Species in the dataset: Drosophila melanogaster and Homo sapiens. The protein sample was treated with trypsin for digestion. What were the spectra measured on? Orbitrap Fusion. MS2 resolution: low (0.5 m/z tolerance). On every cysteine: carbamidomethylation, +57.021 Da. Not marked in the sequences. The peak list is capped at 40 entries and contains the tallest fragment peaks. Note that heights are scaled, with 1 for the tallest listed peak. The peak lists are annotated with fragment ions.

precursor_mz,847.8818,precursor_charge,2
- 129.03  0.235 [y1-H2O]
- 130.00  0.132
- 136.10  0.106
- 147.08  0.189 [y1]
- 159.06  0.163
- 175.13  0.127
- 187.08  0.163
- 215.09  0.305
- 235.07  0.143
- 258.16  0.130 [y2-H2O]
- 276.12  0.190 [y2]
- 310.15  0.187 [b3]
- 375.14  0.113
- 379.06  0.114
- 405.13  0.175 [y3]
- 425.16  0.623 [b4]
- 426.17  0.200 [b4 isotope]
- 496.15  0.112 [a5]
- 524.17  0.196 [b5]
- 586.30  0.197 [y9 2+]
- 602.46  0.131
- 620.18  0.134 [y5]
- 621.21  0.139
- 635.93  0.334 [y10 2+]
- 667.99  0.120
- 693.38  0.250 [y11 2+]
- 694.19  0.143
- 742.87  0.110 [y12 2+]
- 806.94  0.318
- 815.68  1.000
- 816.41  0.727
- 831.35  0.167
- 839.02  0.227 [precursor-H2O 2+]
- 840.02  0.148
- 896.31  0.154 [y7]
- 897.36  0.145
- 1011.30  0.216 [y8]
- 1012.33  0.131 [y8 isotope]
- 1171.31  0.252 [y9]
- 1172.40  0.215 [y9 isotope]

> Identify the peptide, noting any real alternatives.
[-17.0265]-QVVDVCDEFSKEEK
Estimated probability: 99%

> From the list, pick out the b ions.
b3, b4 and b5.

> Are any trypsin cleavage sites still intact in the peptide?
missed=1; after K11.

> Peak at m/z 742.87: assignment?
m/z 742.87 = y12 2+; the last 12 residues (VDVCDEFSKEEK), charge 2+.